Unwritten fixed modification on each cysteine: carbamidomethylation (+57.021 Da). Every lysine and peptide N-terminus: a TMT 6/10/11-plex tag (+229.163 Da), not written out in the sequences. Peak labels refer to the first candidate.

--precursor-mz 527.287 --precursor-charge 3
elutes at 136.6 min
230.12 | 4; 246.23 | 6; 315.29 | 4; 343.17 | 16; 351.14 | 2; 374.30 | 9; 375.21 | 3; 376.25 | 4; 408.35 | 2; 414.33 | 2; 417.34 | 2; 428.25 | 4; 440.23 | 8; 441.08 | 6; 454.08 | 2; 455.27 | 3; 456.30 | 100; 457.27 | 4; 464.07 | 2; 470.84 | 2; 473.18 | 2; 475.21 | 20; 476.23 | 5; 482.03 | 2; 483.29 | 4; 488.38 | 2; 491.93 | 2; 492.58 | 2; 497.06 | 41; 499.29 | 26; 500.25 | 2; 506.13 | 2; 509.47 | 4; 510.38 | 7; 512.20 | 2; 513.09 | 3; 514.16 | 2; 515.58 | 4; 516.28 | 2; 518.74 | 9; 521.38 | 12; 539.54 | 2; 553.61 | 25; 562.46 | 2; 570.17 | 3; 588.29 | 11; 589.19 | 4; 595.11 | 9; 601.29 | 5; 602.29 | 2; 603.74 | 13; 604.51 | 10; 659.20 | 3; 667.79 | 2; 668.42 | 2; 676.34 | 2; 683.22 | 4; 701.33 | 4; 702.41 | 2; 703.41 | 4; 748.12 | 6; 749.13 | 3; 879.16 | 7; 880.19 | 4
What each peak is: 246.23 y2 +AR, 374.30 y3 +Q, 475.21 y4 +T, 588.29 y5 +L, 701.33 y6 +L, 601.29 b4, 440.23 b6++ +FM, 497.06 b7++ +L, 553.61 b8++ +L, 603.74 b9++ +T, 703.41 b11++ +QA, 595.11 b9-H2O++, 521.38 precursor-H2O+++, 476.23 y4 13C, 589.19 y5 13C, 602.29 b4 13C, 702.41 y6 13C
What it could be:
1) ADNAFMLLTQAR (99%)
Modifications: only the fixed ones
Molecular formula: C66[13C]4H115N18[15N]O20S
Theoretical neutral mass: 1578.8391 Da
Intensity explained: 39%
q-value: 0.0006
Measured neutral mass: 1578.839 Da

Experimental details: The specimen is from Homo sapiens. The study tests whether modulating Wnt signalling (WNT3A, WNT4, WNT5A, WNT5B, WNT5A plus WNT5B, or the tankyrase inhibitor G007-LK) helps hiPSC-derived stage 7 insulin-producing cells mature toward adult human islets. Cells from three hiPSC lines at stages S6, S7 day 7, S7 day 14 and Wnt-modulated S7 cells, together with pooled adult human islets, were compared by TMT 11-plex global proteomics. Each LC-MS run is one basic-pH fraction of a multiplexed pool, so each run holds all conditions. Recorded for this sample: run type: fraction series; material: hiPSC-derived pancreatic endocrine cells and adult pancreatic islets (mixed in TMT pool); extract: basic pH reversed-phase peptide fraction. Proteins were proteolysed with trypsin. Fragment spectra were generated by CID and measured on Orbitrap Fusion. Fragment tolerance: 0.5 m/z.